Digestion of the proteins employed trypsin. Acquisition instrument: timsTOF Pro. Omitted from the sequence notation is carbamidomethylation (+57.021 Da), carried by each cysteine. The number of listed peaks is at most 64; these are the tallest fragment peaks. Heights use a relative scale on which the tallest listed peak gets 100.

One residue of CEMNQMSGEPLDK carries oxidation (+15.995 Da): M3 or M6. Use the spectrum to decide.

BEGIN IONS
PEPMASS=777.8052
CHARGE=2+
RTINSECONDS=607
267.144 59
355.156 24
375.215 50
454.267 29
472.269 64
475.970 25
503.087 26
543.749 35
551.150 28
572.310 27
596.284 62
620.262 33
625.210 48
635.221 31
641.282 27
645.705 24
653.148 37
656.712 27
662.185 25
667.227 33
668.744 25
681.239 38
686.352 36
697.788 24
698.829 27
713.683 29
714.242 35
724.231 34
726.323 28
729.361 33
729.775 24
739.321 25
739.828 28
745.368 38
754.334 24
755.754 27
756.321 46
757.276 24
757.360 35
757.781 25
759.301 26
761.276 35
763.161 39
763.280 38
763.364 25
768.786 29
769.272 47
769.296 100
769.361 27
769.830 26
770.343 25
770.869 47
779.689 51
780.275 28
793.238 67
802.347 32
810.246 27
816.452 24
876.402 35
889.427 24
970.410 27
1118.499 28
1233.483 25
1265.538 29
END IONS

It is on M3, making the peptide CEM[Oxidation]NQMSGEPLDK. The fragment evidence, b4 at 551.150, y8 at 876.402 and y10 at 1118.499, agrees with M3 but not with M6.

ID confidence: almost certain, 99%
Annotation: 375.215 -> y3 | 472.269 -> y4 | 551.150 -> b4 | 662.185 -> b5-NH3 | 697.788 -> y12²⁺ | 745.368 -> y7 | 769.296 -> precursor-NH3²⁺ | 810.246 -> b6 | 876.402 -> y8 | 1118.499 -> y10 | 1265.538 -> y11